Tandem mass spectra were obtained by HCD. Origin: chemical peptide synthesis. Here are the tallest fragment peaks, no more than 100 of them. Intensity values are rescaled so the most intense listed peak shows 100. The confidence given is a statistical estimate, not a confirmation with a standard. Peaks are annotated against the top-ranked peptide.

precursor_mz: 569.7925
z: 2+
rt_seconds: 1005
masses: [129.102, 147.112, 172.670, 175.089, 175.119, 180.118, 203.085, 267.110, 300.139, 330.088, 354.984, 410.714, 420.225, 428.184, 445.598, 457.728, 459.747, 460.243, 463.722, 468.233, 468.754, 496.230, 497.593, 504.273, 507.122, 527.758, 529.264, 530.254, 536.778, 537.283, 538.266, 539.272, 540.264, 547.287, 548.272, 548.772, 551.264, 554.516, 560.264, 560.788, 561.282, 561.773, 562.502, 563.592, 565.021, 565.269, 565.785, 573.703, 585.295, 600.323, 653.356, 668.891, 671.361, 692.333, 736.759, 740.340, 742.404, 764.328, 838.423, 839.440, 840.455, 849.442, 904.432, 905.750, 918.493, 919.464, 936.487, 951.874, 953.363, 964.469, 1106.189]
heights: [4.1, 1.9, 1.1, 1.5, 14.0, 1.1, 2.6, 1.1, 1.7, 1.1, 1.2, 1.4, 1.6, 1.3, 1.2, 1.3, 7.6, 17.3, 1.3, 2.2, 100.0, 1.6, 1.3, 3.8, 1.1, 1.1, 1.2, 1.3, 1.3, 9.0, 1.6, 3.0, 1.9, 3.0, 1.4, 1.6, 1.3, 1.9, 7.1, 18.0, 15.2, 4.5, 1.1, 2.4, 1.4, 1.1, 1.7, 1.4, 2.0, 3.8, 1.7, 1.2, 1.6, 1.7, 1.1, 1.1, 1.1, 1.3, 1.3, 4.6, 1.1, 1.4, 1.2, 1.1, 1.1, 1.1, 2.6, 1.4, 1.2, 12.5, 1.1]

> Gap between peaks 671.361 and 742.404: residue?
The residue matching the gap of 71.043 is alanine (A), residue mass 71.037.

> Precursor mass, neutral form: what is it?
Neutral mass = 2 × (m/z − 1.00728) = 1137.570 Da.

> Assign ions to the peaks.
y1 = 175.12; y5 = 600.32; y6 = 671.36; y7 = 742.40; y8 = 839.44; y8^2 = 420.23; y9^2 = 468.75; y10^2 = 504.27; b2 = 203.09; b3 = 300.14; b5 = 468.23; b6 = 539.27; b9 = 849.44; b10 = 964.47; y6-18 = 653.36; y9-18 = 918.49; y9-17 = 919.46; y9-18^2 = 459.75; y9-17^2 = 460.24; a2 = 175.09; precursor-18^2 = 560.79; precursor-17^2 = 561.28

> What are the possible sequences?
MAPPAAPGRDR 99%

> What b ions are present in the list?
b2, b3, b5, b6, b9 and b10.

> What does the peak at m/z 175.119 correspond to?
At m/z 175.119 the ion is y1, which denotes the last residue (R), charge 1+.